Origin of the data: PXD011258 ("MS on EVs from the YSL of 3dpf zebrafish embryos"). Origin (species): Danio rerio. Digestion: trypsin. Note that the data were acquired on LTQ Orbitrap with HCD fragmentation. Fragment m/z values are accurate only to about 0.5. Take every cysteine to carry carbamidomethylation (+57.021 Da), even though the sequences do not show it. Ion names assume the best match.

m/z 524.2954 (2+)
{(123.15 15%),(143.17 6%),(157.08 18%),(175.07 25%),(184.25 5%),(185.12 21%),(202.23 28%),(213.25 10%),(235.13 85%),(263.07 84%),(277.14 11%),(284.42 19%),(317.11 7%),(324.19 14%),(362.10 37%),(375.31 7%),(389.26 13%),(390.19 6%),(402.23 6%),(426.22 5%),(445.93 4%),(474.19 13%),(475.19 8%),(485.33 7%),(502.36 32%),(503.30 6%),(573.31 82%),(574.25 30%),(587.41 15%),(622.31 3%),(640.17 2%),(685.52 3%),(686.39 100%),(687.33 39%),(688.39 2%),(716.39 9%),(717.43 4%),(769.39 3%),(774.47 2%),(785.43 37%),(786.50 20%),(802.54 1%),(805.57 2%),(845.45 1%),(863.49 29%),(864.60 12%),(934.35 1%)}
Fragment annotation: 175.07 [y1 +R] | 389.26 [y3 +VD] | 502.36 [y4 +L] | 573.31 [y5 +A] | 686.39 [y6 +I] | 785.43 [y7 +V] | 263.07 [b2 +DF] | 362.10 [b3 +V] | 157.08 [y1-H2O] | 485.33 [y4-NH3] | 235.13 [a2] | 845.45 [a8] | 503.30 [y4 13C] | 574.25 [y5 13C] | 687.33 [y6 13C] | 786.50 [y7 13C]
Plausible peptides:
- DFVIALVDR [99%]
Modifications: none
Backbone bonds with an ion: 6 of 8
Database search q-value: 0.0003
From protein: Collagen alpha-1(XXVIII) chain (col28a2a, F1QAB3)
Protein positions: 837-845
Stretches of unproven order: D1-F2, V7-D8